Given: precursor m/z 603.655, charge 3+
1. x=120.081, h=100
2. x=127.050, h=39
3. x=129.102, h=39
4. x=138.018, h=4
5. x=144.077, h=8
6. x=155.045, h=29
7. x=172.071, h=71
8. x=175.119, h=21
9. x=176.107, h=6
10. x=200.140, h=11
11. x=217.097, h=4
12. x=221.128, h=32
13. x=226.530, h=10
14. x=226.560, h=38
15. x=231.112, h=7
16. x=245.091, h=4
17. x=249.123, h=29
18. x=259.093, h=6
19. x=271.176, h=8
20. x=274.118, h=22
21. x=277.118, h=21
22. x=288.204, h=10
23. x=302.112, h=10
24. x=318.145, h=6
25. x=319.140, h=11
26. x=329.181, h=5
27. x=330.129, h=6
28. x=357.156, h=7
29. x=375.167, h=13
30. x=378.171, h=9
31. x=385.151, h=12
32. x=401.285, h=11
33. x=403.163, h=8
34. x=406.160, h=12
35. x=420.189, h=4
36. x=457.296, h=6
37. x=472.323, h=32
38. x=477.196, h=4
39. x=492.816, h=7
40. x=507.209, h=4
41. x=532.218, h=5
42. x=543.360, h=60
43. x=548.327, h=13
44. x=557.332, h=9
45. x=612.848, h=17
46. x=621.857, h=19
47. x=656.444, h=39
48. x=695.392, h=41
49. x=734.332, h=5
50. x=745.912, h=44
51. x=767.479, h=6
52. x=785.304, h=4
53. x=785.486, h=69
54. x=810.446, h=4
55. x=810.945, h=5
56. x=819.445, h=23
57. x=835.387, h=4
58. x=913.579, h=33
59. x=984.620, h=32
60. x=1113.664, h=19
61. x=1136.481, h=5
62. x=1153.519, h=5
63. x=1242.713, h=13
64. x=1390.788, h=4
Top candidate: GNFTFEEAKELAAILR
Conf.: confident
Modifications: none
Chemical formula: C82H129N21O25
Monoisotopic mass: 1807.9468 Da
Matched intensity: 80%
Backbone bonds with an ion: 14 of 15
Residues whose order the peaks leave open: G1-N2
Assigned peaks:
175.119 → y1
288.204 → y2
401.285 → y3
472.323 → y4
543.360 → y5
656.444 → y6
785.486 → y7
913.579 → y8
457.296 → y8^2
984.620 → y9
492.816 → y9^2
1113.664 → y10
557.332 → y10^2
1242.713 → y11
621.857 → y11^2
695.392 → y12^2
745.912 → y13^2
819.445 → y14^2
172.071 → b2
319.140 → b3
420.189 → b4
1153.519 → b10
271.176 → y2-NH3
767.479 → y7-H2O
548.327 → y10-H2O^2
612.848 → y11-H2O^2
810.446 → y14-H2O^2
810.945 → y14-NH3^2
155.045 → b2-NH3
302.112 → b3-NH3
403.163 → b4-NH3
1136.481 → b10-NH3
144.077 → a2
200.140 → internal AK
221.128 → internal FT-CO
231.112 → internal FT-H2O
249.123 → internal FT
259.093 → internal EE
277.118 → internal FE
329.181 → internal EAK
330.129 → internal EEA
406.160 → internal FEE
477.196 → internal FEEA
507.209 → internal TFEE
120.081 → immonium F

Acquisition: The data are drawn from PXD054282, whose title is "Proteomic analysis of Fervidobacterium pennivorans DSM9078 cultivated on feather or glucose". Biological source: Fervidobacterium pennivorans DSM 9078. Digest: trypsin. The measurements were made on Orbitrap Exploris 480.